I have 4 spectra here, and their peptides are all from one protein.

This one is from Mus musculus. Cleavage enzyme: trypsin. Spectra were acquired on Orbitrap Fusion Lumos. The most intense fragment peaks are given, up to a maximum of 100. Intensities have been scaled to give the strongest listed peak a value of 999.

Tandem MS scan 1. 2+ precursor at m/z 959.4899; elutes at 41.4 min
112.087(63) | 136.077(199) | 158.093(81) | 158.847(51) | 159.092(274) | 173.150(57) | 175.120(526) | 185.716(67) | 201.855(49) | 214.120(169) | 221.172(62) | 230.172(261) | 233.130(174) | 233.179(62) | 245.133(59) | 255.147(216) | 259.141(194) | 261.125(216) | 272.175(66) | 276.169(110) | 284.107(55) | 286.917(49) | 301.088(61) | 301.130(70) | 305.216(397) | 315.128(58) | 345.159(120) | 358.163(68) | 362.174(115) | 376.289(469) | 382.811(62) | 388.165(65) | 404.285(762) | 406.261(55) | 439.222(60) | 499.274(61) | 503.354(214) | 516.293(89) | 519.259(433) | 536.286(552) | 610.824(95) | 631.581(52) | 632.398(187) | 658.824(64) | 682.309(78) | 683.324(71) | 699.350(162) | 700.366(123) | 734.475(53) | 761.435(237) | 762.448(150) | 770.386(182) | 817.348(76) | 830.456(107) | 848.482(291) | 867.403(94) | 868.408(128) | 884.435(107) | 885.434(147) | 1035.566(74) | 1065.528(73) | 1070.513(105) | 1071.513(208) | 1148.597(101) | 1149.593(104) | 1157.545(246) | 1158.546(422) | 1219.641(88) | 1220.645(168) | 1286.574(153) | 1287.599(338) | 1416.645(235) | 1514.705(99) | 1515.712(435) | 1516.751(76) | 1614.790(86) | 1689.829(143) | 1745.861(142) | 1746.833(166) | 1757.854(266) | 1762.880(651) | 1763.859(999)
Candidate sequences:
1. [TMTpro]-VVEESWNAYPYTR, probability 0.99
Fragment assignments: 404.285 is b_1 | 536.286 is y_4 | 175.120 is y_1 | 376.289 is a_1 | 519.259 is y_4-NH3 | 305.216 is tag ion | 848.482 is b_5 | 159.092 is immonium W | 1157.545 is y_9 | 761.435 is b_4 | 261.125 is internal-YP | 503.354 is b_2 | 136.077 is immonium Y | 259.141 is y_2-NH3 | 632.398 is b_3 | 770.386 is y_6 | 233.130 is internal-YP-CO | 699.350 is y_5 | 1286.574 is y_10 | 362.174 is internal-PYT | 276.169 is y_2 | 830.456 is b_5-H2O | 884.435 is y_7 | 1070.513 is y_8 | 1149.593 is b_7 isotope | 1148.597 is b_7 | 1514.705 is y_12 | 867.403 is y_7-NH3 | 1219.641 is b_8 | 158.093 is y_1-NH3 | 301.130 is internal-WN | 358.163 is internal-VEE | 388.165 is internal-SWN | 112.087 is immonium R-NH3

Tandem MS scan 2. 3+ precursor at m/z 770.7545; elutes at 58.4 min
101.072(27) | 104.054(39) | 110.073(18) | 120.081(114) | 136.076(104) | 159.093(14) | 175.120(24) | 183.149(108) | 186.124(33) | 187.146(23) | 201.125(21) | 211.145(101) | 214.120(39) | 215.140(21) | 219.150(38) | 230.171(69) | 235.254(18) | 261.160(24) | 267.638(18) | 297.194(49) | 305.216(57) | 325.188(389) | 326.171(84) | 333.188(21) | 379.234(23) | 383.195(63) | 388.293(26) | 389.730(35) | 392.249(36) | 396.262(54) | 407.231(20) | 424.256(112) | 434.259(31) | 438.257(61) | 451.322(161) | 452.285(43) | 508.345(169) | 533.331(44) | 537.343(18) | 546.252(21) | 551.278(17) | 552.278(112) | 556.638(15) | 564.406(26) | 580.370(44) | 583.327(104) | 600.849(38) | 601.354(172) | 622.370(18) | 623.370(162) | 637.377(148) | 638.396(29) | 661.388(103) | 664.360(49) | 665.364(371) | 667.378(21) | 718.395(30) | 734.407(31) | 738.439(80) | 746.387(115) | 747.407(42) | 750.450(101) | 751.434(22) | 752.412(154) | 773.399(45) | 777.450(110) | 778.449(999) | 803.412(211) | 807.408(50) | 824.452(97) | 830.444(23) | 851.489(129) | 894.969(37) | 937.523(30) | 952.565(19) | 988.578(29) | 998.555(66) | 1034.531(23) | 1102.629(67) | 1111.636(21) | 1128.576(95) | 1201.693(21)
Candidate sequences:
1. [TMTpro]-FMYGPLDMVTLTGEK[TMTpro], probability 0.99
Fragment assignments: 803.412 is b_4 | 451.322 is y_1 | 637.377 is y_3 | 746.387 is b_3 | 120.081 is immonium F | 136.076 is immonium Y | 583.327 is b_2 | 1128.576 is b_7 | 326.171 is internal-PLD | 738.439 is y_4 | 383.195 is internal-GPLD | 305.216 is tag ion | 580.370 is y_2 | 452.285 is b_1 | 104.054 is immonium M | 718.395 is a_3 | 952.565 is y_6

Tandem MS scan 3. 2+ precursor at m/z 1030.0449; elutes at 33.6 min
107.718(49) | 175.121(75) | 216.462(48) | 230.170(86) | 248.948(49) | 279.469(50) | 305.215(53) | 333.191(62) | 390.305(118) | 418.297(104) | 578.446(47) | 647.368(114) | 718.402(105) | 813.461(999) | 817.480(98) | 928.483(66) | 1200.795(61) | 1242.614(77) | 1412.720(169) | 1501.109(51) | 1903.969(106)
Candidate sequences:
1. [TMTpro]-INDAVANEDGPQVVTGR, probability 0.99
Fragment assignments: 813.461 is y_8 | 1412.720 is y_14 | 390.305 is a_1 | 647.368 is b_3 | 718.402 is b_4 | 418.297 is b_1 | 817.480 is b_5 | 1242.614 is y_12 | 175.121 is y_1 | 928.483 is y_9 | 333.191 is y_3 | 305.215 is tag ion

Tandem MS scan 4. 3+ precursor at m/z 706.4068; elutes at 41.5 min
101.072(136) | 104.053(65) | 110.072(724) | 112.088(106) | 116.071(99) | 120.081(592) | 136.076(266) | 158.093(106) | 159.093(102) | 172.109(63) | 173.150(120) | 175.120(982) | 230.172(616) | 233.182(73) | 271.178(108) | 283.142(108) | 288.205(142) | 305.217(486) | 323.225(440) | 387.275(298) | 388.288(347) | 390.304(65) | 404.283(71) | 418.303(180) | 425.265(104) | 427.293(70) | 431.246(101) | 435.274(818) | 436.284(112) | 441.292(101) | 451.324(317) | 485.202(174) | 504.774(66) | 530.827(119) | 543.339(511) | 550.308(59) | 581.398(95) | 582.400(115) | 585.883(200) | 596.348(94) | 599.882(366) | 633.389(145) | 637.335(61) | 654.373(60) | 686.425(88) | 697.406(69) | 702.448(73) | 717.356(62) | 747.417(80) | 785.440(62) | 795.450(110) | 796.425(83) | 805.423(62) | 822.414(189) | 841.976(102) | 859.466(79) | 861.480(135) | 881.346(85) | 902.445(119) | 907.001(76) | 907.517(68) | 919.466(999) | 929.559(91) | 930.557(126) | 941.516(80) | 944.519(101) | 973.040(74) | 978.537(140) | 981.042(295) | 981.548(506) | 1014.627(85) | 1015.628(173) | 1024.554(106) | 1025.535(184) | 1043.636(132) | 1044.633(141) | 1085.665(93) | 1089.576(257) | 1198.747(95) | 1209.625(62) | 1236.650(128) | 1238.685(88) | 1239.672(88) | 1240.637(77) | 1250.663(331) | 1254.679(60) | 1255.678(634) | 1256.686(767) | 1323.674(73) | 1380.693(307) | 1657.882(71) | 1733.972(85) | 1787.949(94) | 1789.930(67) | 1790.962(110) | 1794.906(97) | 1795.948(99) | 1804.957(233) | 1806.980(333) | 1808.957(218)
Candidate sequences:
1. [TMTpro]-K[TMTpro]GSFGLPGQSDFLR, probability 0.99
Fragment assignments: 919.466 is y_8 | 175.120 is y_1 | 435.274 is y_3 | 120.081 is immonium F | 543.339 is b_5(2+) | 305.217 is tag ion | 599.882 is b_6(2+) | 1380.693 is y_13 | 1089.576 is y_10 | 822.414 is y_7 | 485.202 is internal-PGQSD | 288.205 is y_2 | 101.072 is immonium Q | 1236.650 is y_11 | 902.445 is y_8-NH3 | 271.178 is y_2-NH3 | 283.142 is internal-PGQ | 112.088 is immonium R-NH3 | 158.093 is y_1-NH3 | 841.976 is b_11(2+) | 441.292 is b_3(2+) | 1198.747 is b_6 | 1085.665 is b_5 | 907.001 is b_12-NH3(2+) | 1323.674 is y_12 | 637.335 is y_5 | 550.308 is y_4

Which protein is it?
Membrane-associated phosphatidylinositol transfer protein 2 (Pitpnm2, Q6ZPQ6).

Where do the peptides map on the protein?
VVEESWNAYPYTR (84-96), INDAVANEDGPQVVTGR (993-1009), FMYGPLDMVTLTGEK (1010-1024), KGSFGLPGQSDFLR (1261-1274).

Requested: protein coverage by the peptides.
59 of the 1335 residues, or 4%.